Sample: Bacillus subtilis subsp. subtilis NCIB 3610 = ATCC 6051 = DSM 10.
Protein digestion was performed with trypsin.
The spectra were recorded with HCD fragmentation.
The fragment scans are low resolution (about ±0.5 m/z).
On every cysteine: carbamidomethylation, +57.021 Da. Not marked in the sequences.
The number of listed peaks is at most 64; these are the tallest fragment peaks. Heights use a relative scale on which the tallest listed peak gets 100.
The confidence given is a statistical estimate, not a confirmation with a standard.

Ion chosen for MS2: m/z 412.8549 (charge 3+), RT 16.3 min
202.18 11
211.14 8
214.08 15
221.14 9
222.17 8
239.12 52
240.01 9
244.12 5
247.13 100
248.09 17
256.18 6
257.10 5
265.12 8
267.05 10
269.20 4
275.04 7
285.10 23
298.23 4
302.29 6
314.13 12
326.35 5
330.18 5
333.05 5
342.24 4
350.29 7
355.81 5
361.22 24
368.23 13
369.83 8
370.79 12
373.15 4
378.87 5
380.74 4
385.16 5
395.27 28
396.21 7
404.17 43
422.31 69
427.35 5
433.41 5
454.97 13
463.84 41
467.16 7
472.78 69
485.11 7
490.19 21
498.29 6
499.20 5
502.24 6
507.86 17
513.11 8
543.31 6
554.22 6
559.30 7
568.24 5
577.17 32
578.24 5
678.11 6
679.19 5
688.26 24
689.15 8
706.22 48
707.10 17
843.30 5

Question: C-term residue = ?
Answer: S = serine.

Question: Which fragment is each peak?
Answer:
y3+ 361.22
y4+ 490.19
y5+ 577.17
y6+ 706.22
y7+ 843.30
y7++ 422.31
y8++ 472.78
y9++ 554.22
y9+++ 369.83
y6-H2O+ 688.26
y8-H2O++ 463.84
b2-H2O+ 275.04
b4-H2O+ 513.11
b8-H2O++ 507.86
a2+ 265.12
y5+ isotope 578.24
y6-H2O+ isotope 689.15
y6+ isotope 707.10

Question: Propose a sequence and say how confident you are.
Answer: EYTHESERVS
Match probability: 0.99
Other possibilities: none